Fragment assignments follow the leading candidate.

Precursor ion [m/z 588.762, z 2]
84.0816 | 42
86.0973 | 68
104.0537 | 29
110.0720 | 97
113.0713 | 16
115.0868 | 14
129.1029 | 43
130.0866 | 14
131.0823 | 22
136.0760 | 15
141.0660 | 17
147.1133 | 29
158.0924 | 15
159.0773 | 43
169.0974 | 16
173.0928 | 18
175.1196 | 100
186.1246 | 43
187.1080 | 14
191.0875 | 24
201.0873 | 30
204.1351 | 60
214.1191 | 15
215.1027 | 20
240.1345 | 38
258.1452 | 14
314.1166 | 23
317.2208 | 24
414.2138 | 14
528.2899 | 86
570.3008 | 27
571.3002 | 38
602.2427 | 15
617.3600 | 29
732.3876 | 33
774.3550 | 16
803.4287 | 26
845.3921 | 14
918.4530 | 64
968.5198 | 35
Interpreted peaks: 175.1196 = y1 +R, 528.2899 = y4 +PQQ, 774.3550 = y6 +MD, 845.3921 = y7 +A, 201.0873 = b2 +EA, 158.0924 = y1-NH3, 414.2138 = y3-NH3, 314.1166 = b3-H2O, 173.0928 = a2, 104.0537 = M immonium
Candidates:
1. EAMAMDPQQR (99%)
Cleavages seen: 5 of 9; Protein: Phenolphthiocerol synthesis polyketide synthase type I Pks15/1 (SRIMR7_01755, A0ABY3YSW9); Position in protein: 2162-2171; Taxon: Streptomyces rimosus; Residues the ladder does not order: E1-A2, M5-D6, P7-Q9

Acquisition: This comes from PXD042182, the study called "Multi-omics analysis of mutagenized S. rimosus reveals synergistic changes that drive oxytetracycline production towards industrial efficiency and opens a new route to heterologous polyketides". The sample was obtained from Streptomyces rimosus subsp. rimosus. Sample conditions: material: cells. The protease used was trypsin. MS/MS acquired on Q Exactive HF. Peaks come from MaxQuant's processed lists, in which most multiply charged fragments are given as 1+.